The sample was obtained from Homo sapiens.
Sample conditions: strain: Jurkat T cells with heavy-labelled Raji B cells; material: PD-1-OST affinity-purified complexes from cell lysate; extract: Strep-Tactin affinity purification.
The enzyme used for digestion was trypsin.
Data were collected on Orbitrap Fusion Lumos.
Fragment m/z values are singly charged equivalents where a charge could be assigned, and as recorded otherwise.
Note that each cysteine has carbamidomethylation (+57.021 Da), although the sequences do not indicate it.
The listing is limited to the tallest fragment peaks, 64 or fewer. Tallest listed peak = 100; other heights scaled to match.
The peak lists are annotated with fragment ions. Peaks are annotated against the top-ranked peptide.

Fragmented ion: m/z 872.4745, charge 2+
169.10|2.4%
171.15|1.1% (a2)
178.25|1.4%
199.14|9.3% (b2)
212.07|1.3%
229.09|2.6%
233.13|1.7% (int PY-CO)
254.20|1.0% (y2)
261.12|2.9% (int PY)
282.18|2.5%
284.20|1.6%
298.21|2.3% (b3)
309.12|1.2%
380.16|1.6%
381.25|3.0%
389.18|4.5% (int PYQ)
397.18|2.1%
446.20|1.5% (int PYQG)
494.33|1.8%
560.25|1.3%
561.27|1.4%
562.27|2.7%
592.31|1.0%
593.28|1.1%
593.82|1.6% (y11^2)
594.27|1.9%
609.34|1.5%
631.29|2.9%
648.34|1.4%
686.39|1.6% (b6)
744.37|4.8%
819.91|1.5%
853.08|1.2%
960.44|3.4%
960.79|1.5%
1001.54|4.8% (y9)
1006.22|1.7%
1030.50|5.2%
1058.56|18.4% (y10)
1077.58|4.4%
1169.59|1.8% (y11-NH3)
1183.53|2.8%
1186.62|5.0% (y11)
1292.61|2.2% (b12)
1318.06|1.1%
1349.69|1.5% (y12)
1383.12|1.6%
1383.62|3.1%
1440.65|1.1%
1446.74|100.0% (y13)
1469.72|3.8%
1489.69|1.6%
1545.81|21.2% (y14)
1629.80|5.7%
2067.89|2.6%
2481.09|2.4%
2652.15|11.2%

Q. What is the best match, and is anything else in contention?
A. VVVPYQGPSSDYVVVK[+8.0142]
Certainty: 0.99

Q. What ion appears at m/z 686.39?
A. The peak at m/z 686.39 belongs to b6, i.e. the first 6 residues (VVVPYQ), charge 1+.